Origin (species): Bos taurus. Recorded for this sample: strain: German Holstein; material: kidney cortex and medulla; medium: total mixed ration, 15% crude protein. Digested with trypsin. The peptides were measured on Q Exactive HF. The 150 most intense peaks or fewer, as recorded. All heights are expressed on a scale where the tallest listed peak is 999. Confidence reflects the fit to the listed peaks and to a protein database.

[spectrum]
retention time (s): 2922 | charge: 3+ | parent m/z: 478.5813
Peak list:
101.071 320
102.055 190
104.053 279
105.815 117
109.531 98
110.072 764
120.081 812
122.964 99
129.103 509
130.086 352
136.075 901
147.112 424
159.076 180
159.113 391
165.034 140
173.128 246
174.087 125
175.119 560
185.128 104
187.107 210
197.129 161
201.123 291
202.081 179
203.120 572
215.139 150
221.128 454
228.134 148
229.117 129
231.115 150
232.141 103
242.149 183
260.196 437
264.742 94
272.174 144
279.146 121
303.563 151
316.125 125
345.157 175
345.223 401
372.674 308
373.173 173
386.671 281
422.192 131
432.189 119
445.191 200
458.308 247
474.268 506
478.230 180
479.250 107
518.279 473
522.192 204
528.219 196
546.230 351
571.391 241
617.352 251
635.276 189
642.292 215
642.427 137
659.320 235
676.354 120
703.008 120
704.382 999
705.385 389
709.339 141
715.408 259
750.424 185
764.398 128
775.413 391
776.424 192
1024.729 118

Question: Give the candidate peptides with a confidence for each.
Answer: MVNSNLASVEELK
Probability: 99%

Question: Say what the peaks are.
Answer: 704.382 y6 | 203.120 a2 | 129.103 y1-H2O | 518.279 y4 | 260.196 y2 | 147.112 y1 | 775.413 y7 | 705.385 y6 13C | 130.086 y1-NH3 | 546.230 b5 | 104.053 immonium M | 617.352 y5 | 659.320 b6 | 642.292 b6-NH3 | 445.191 internal-SVEE | 528.219 b5-H2O | 776.424 y7 13C | 102.055 immonium E | 345.157 b3 | 231.115 b2 | 316.125 internal-NSN | 432.189 b4

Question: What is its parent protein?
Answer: Pyruvate dehydrogenase E1 component subunit alpha, somatic form, mitochondrial (PDHA1, A7MB35), residues 324 to 336.

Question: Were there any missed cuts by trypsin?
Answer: Zero missed sites.

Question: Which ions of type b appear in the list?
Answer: b2, b3, b4, b5 and b6.

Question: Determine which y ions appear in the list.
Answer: y1, y2, y4, y5, y6 and y7.